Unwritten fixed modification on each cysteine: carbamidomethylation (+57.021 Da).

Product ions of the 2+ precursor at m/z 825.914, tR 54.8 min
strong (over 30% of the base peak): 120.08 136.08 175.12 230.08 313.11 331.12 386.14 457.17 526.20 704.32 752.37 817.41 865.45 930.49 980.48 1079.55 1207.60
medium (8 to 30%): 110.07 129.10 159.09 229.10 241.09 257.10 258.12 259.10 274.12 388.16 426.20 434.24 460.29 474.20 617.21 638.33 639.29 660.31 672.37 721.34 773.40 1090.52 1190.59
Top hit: DNTLQVDINGFTTGR
How sure: good
Theoretical neutral mass: 1649.8009 Da
Explained intensity: 51%
Protein's organism: Homo sapiens
Observed mass: 1649.813 Da
Residues the ladder does not order: D1-N2, G10-F11, T12-G14
Fragment ions: [(120.08, "immonium F"), (313.11, "b3-H2O"), (980.48, "y9"), (1079.55, "y10"), (331.12, "b3"), (817.41, "prec-NH3++"), (1207.60, "y11"), (230.08, "b2"), (175.12, "y1"), (752.37, "y7"), (865.45, "y8"), (426.20, "b4-H2O"), (1190.59, "y11-NH3"), (638.33, "y6"), (434.24, "y4")]

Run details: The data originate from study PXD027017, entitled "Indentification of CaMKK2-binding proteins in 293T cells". Sample source (organism): Homo sapiens. Affinity pull-down of Flag-tagged CaMKK2 from 293T cells under cystine starvation to identify CaMKK2-binding proteins. Flag-CaMKK2 immunoprecipitate is compared with an empty vector Flag control. Experimental condition: strain: HEK293T; material: cells; genotype: Flag empty vector; treatment: pull-down control (Flag empty vector); extract: anti-Flag immunoprecipitate. Digest: trypsin. For these measurements the instrument was Q Exactive and fragmentation was done by HCD.